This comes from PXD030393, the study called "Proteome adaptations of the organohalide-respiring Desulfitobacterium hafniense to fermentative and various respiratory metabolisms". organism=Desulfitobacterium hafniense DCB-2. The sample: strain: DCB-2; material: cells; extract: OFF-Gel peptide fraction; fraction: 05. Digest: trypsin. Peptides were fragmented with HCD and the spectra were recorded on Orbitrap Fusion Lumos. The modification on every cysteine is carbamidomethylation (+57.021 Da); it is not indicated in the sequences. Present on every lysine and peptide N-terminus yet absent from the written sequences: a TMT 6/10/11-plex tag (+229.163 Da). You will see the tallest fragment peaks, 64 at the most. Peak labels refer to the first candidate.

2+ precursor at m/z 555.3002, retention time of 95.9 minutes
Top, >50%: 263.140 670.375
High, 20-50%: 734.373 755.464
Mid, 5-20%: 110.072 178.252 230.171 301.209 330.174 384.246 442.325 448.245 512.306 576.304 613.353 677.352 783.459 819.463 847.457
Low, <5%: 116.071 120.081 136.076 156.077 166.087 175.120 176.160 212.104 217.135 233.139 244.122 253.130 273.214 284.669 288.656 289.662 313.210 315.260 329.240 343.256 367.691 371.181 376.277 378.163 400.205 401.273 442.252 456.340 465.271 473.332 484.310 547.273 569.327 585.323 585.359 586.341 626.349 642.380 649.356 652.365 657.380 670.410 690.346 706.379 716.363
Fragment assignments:
166.087 y1 +F
263.140 y2 +P
301.209 b1 +A
448.245 b2 +M(ox)
576.304 b3 +Q
677.352 b4 +T
734.373 b5 +G
847.457 b6 +L
384.246 b2-CH4SO
512.306 b3-CH4SO
613.353 b4-CH4SO
670.375 b5-CH4SO
716.363 b5-H2O
783.459 b6-CH4SO
273.214 a1
649.356 a4
706.379 a5
819.463 a6
120.081 immonium F
230.171 whole tag
Plausible peptides:
- AM(ox)QTGLPF: 0.99
Modified residues: oxidation on M2
Matched intensity: 67%
Backbone bonds with an ion: 7 of 7
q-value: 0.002
Termini: one end was not made by the enzyme